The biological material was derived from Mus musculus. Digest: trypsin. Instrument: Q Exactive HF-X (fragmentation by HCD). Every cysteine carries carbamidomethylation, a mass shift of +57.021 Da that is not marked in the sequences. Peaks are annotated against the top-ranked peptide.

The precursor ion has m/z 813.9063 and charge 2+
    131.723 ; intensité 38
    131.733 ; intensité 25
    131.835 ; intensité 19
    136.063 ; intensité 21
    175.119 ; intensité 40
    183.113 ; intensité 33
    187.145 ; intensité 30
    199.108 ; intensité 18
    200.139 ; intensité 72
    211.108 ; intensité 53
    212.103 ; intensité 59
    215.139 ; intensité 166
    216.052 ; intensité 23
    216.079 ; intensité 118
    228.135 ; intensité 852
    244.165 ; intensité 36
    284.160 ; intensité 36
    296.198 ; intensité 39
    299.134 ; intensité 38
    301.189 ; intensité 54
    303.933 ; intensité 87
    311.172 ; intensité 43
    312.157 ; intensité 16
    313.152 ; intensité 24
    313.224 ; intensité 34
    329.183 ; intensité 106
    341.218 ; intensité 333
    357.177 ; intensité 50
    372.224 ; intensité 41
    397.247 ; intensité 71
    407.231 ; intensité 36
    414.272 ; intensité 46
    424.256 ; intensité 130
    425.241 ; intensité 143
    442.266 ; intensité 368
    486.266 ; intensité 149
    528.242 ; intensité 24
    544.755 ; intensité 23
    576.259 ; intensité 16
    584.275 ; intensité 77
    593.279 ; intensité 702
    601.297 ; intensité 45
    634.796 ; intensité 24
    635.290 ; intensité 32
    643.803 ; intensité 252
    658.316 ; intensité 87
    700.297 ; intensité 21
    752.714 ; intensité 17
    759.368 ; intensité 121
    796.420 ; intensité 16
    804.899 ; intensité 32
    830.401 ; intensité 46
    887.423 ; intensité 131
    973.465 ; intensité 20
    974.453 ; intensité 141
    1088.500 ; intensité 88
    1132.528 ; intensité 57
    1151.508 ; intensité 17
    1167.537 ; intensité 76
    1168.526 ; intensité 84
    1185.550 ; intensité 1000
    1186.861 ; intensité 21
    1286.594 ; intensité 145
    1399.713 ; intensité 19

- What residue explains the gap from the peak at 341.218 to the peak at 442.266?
  The spacing of 101.048 matches threonine (T), whose residue mass is 101.048.

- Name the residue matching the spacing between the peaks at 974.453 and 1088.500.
  Gap of 114.047 observed, consistent with residue mass 114.043 for asparagine (N).

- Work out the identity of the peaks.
  y2 = 244.165; y3 = 301.189; y4 = 372.224; y5 = 486.266; y6 = 601.297; y7 = 658.316; y8 = 759.368; y9 = 830.401; y10 = 887.423; y11 = 974.453; y12 = 1088.500; y12++ = 544.755; y13 = 1185.550; y13++ = 593.279; y14 = 1286.594; y14++ = 643.803; b2 = 228.135; b3 = 341.218; b4 = 442.266; y3-NH3 = 284.160; y13-H2O = 1167.537; y13-NH3 = 1168.526; y14-H2O++ = 634.796; y14-NH3++ = 635.290; b2-NH3 = 211.108; b4-H2O = 424.256; b4-NH3 = 425.241; a2 = 200.139; a3 = 313.224; a4 = 414.272; precursor-H2O++ = 804.899; IT-CO internal = 187.145; TP internal = 199.108; PN internal = 212.103; IT internal = 215.139; PNS internal = 299.134; NIT-H2O internal = 311.172; TPN internal = 313.152; NIT internal = 329.183; PNSGAT internal = 528.242

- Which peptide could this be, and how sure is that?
  LNITPNSGATGN[Deamidated]NAGPK
Posterior probability: 0.95